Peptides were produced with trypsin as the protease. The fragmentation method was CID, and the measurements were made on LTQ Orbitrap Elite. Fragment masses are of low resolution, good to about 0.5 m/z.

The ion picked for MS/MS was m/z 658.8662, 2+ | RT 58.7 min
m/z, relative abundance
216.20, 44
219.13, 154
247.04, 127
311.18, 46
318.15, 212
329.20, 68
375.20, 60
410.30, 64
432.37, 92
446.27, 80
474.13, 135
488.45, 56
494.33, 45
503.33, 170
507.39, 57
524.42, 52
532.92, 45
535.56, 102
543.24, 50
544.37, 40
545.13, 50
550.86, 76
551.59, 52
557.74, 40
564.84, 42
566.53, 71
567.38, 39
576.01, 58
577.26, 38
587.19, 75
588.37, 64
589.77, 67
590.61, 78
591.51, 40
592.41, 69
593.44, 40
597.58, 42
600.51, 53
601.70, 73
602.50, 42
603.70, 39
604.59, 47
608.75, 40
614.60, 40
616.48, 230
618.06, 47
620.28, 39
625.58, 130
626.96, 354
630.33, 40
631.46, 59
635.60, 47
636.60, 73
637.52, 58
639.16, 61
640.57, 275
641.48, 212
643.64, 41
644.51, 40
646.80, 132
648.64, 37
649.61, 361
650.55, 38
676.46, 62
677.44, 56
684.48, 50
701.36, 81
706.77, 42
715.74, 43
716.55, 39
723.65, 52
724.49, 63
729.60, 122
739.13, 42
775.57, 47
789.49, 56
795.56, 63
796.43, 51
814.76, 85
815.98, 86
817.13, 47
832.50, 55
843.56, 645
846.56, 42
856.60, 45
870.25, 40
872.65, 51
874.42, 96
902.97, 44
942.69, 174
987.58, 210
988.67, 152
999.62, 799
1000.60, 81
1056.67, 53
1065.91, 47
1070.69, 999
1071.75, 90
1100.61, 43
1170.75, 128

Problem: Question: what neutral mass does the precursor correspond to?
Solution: Neutral mass: 1315.718 Da; formula: (m/z − 1.00728) × 2.

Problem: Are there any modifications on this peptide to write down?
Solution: Yes, modified as follows: oxidation on M1.

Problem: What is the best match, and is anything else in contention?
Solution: M[+15.9949]VAGVNILADAVK, probability 0.99

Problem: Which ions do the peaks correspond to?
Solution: y4 432.37; y5 503.33; y6 616.48; y7 729.60; y8 843.56; y9 942.69; y10 999.62; y11 1070.69; b2 247.04; b3 318.15; b4 375.20; b5 474.13; b7 701.36; b8 814.76; b12 1170.75; b7-NH3 684.48; a2 219.13; a5 446.27; p-H2O 2+ 649.61

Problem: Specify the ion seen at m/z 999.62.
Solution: The identity of the m/z 999.62 peak is y10: the last 10 residues (GVNILADAVK), charge 1+.

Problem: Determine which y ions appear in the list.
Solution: y4, y5, y6, y7, y8, y9, y10 and y11.

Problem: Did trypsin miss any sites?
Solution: No missed sites.

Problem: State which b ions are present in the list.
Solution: b2, b3, b4, b5, b7, b8 and b12.